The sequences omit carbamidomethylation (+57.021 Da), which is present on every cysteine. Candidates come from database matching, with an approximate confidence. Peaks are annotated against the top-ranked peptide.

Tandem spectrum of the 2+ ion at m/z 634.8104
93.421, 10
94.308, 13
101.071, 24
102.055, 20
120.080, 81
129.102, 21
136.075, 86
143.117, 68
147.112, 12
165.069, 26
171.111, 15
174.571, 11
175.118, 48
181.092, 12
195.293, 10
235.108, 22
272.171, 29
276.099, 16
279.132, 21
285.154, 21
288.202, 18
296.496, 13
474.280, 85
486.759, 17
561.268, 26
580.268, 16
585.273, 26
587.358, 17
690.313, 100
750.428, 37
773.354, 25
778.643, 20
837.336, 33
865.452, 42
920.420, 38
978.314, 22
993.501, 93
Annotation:
175.118: y1 +R
288.202: y2 +I
474.280: y3 +W
587.358: y4 +I
750.428: y5 +Y
865.452: y6 +D
993.501: y7 +Q
276.099: b2 +M[+15.9949]Q
101.071: Imm-Q
136.075: Imm-Y
Likeliest peptide: M[+15.9949]QQDYIWIR
Reliability: confident, 99%
Mods: oxidation on M1 | Chemical formula: C57H85N15O16S | Monoisotopic mass: 1267.6019 Da | Mass error: +3.4 ppm | Backbone bonds with an ion: 7 of 8 | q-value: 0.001 | Order not fixed by the main ion series: M1-Q2

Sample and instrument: Origin (species): Paramecium tetraurelia. Digestion protease: trypsin. The instrument in this experiment was timsTOF Pro 2.